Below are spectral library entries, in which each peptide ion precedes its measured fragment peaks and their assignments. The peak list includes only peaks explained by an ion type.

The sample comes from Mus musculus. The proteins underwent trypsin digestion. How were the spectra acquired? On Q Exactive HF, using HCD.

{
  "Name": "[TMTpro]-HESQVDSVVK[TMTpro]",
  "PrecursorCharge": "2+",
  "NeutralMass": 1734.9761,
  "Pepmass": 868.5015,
  "mz": [451.32, 442.28, 1000.51, 550.39, 786.41, 571.32, 851.52, 885.48, 305.22, 736.49, 1069.53, 414.28, 658.35, 1186.61, 543.32, 857.49, 758.41, 1285.68],
  "h": [100, 76, 70, 53, 50, 48, 42, 39, 38, 34, 33, 32, 18, 13, 12, 12, 11, 11],
  "annotation": ["y1", "b1", "b6", "y2", "b4", "b2", "y5", "b5", "whole tag", "y4", "b7-H2O", "a1", "b3", "b8", "a2", "a5", "a4", "b9"]
}
Certainty: secure, 99%

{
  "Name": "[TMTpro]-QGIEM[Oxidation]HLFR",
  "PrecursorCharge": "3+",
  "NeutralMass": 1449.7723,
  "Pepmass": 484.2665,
  "mz": [490.30, 110.07, 175.12, 120.08, 435.27, 784.41, 572.33, 433.27, 655.37, 286.67, 603.38, 732.42, 322.19, 575.39, 954.52, 102.06, 158.09, 251.15],
  "h": [100, 83, 80, 79, 51, 36, 33, 31, 30, 28, 26, 26, 24, 15, 14, 8, 7, 6],
  "annotation": ["b2", "immonium H", "y1", "immonium F", "y3", "y6-CH4SO", "y4", "b1", "y5-CH4SO", "y4++", "b3", "b4", "y2", "a3", "y8-CH4SO", "immonium E", "y1-NH3", "HL internal"]
}
Certainty: secure, 99%

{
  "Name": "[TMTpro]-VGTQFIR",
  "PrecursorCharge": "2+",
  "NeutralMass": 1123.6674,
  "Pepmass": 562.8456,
  "mz": [175.12, 690.41, 120.08, 837.48, 721.40, 404.28, 418.25, 271.18, 158.09, 305.22, 461.31, 672.40, 287.14, 434.21, 544.34, 288.20, 809.49, 376.29, 435.27, 662.42, 269.13, 112.09, 101.07],
  "h": [100, 68, 46, 31, 29, 25, 18, 16, 15, 15, 14, 13, 12, 12, 12, 11, 11, 10, 10, 9, 9, 9, 8],
  "annotation": ["y1", "b4", "immonium F", "b5", "y6", "b1", "y3-NH3", "y2-NH3", "y1-NH3", "whole tag", "b2", "b4-H2O", "GTQ internal", "GTQF internal", "b3-H2O", "y2", "a5", "a1", "y3", "a4", "GTQ-H2O internal", "immonium R-NH3", "immonium Q"]
}
Certainty: secure, 98%